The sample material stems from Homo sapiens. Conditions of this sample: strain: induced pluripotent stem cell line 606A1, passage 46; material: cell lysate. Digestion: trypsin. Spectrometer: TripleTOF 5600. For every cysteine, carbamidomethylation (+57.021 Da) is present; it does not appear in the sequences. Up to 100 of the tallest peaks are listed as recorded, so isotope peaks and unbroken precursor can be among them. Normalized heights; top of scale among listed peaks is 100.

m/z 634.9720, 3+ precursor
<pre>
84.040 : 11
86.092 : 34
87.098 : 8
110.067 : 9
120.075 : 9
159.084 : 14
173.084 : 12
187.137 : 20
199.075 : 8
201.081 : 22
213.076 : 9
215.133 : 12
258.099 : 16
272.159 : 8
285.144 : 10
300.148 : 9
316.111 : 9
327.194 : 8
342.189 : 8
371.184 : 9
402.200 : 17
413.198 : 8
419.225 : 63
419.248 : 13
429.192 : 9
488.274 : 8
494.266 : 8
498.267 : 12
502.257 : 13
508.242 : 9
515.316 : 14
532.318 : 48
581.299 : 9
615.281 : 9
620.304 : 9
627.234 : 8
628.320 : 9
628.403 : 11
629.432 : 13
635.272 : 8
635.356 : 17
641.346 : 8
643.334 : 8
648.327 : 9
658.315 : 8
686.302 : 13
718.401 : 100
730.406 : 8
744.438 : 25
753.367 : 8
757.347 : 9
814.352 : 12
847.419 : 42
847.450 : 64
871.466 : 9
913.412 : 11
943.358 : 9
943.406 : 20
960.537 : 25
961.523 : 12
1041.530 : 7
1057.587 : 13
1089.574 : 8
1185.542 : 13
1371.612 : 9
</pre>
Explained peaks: 272.16 -> a3 | 419.25 -> y3 | 429.19 -> b4 | 532.32 -> y4 | 686.30 -> b7 | 718.40 -> y5 | 814.35 -> b8 | 847.45 -> y6 | 943.41 -> b9 | 960.54 -> y7 | 1089.57 -> y8 | 1185.54 -> b11 | 1371.61 -> b12
First choice: AEVEGEAQEIEWLPFR 99%
Mods: none | Error: -11.4 ppm | Cleavages seen: 8 of 15 | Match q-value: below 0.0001 | From protein: Zinc finger protein 462 (ZNF462, Q96JM2) | Precursor neutral mass: 1901.894 Da | Residues whose order the peaks leave open: A1-E4, G5-A7, P14-R16